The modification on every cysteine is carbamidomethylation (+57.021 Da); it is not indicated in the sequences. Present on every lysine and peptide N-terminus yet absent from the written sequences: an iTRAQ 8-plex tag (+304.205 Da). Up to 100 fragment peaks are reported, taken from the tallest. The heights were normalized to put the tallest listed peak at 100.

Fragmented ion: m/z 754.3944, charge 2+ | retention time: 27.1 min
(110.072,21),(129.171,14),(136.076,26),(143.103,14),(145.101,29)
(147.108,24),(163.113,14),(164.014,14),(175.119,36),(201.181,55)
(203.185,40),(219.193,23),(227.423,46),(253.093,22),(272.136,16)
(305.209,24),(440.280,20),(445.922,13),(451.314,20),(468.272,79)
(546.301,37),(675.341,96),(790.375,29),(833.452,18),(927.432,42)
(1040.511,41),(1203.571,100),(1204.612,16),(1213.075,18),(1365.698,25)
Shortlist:
- YLHDESGLNR (0.99)
Chemical formula: C58[13C]7H102N19[15N]O21
Error: +0.6 ppm
Organism: Capra hircus
What each peak is: 110.072 is immonium H, 136.076 is immonium Y, 175.119 is y1, 253.093 is int. HD, 272.136 is y2-NH3, 440.280 is a1, 468.272 is b1, 546.301 is y5, 675.341 is y6, 790.375 is y7, 833.452 is b4, 927.432 is y8, 1040.511 is y9

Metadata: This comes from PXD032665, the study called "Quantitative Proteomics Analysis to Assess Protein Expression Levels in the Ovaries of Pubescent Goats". Taxon: Capra hircus. Conditions of this sample: strain: Anhui white goat; material: ovary; itraq mix: prepubertal and pubertal ovaries. Protein digestion was performed with trypsin. Note that the instrument was Q Exactive HF.